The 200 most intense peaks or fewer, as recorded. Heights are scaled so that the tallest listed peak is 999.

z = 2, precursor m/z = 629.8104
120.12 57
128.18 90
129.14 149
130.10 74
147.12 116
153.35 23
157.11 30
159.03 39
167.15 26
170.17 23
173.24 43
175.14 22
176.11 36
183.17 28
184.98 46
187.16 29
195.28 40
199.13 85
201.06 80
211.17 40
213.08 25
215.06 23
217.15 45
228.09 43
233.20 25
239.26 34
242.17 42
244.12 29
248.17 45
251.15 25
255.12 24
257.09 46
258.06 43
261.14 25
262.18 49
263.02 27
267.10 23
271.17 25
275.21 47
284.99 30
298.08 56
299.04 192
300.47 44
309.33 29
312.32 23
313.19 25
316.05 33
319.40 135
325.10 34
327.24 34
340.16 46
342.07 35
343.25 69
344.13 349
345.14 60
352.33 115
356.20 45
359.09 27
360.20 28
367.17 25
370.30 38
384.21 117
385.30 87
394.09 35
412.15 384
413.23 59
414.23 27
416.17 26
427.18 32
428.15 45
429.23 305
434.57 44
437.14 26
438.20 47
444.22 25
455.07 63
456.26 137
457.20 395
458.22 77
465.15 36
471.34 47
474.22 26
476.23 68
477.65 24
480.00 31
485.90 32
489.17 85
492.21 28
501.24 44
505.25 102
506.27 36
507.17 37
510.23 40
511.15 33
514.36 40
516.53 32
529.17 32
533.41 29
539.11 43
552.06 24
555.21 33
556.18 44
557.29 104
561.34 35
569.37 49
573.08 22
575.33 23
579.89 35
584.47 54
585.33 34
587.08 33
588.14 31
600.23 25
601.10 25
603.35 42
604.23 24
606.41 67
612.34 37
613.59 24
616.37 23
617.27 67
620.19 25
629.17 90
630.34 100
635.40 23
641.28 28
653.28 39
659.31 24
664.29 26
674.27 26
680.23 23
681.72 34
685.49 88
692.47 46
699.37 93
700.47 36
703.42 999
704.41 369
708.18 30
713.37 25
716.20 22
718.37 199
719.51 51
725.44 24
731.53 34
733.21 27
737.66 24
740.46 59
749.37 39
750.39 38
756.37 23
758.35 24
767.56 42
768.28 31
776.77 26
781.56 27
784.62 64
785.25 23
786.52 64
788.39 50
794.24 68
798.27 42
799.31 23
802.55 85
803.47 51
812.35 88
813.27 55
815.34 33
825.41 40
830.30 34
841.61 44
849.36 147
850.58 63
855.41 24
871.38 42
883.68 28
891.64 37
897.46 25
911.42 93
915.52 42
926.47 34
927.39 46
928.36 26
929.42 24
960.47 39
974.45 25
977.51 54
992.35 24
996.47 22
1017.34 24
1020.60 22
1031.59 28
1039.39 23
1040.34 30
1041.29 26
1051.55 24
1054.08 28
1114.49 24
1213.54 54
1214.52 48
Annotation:
147.12	y1 +K
248.17	y2 +T
319.40	y3 +A
505.25	y4 +W
703.42	y6 +PT
352.33	y6++
802.55	y7 +V
915.52	y8 +L
344.13	b2 +C(+125.05)D
457.20	b3 +L
653.28	b5 +VP
129.14	y1-H2O
685.49	y6-H2O
201.06	a1
429.23	a3
458.22	b3 isotope
506.27	y4 isotope
704.41	y6 isotope
803.47	y7 isotope
Top hit: C(+125.05)DLVPTWATK
Confidence in the match: high
Mods: N-ethylmaleimide on C1
Theoretical neutral mass: 1257.6064 Da
Precursor mass error: -0.1 ppm
Matched intensity: 31%
Backbone bonds with an ion: 8 of 9
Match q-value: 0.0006
Observed mass: 1257.606 Da
Order taken from the database: C1-D2

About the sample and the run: Organisms in this study: Homo sapiens and Mus musculus. In situ TCA precipitation, lysis with NEM thiol blocking, acetone re-precipitation, in-gel trypsin digestion; C18 nanoLC 130-min gradient, Orbitrap Fusion Lumos with FAIMS (-40/-55/-70 V), DDA with HCD and ion-trap MS2. Recorded for this sample: extract: in-gel tryptic digest. The protein sample was treated with trypsin for digestion. Run on Orbitrap Fusion Lumos, fragmented with HCD. Low-resolution MS/MS; allow 0.5 m/z on fragment masses.